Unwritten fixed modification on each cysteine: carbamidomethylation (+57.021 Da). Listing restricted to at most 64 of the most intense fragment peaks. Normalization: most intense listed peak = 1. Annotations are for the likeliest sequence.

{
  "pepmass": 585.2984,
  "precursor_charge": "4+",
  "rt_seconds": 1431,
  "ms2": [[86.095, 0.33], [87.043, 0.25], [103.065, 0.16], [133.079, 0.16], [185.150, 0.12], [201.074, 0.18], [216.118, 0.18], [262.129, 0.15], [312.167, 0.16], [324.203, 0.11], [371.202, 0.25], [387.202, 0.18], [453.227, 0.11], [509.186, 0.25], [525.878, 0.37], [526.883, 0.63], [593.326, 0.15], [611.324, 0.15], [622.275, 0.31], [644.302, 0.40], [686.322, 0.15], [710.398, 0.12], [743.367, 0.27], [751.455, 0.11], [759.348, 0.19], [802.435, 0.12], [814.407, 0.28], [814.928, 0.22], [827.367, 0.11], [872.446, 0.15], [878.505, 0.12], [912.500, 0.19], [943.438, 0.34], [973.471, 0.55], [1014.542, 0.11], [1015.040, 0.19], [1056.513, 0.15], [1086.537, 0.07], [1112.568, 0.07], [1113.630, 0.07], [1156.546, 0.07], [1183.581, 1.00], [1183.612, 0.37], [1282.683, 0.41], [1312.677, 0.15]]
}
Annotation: imm. L/I (86.095), int(CLL) (387.202), y5 (622.275), b5 (644.302), b6 (743.367), y6 (759.348), b7 (814.407), y7 (872.446), y16 2+ (912.500), b8 (943.438), y8 (973.471), b9 (1056.513), y9 (1086.537), y10 (1183.612), y11 (1282.683)
Top candidate: QCLLEVAELVPITLHLSCDK, 99%
Mods: only the fixed ones; Molecular formula: C102H172N26O32S2; Monoisotopic mass: 2337.2072 Da; Share of listed intensity explained: 41%; Backbone bonds with an ion: 12 of 19; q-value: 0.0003

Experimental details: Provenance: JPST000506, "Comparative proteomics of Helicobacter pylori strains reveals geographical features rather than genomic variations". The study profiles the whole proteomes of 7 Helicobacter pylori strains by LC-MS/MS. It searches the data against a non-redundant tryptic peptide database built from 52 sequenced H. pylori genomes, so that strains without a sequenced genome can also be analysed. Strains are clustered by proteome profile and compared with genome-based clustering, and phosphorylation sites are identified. Bacterial cell lysates digested with trypsin, with phosphopeptide analysis; LC-MS/MS on Q Exactive and TripleTOF 5600 instruments. Recorded for this sample: organism: Helicobacter pylori. enzyme=trypsin.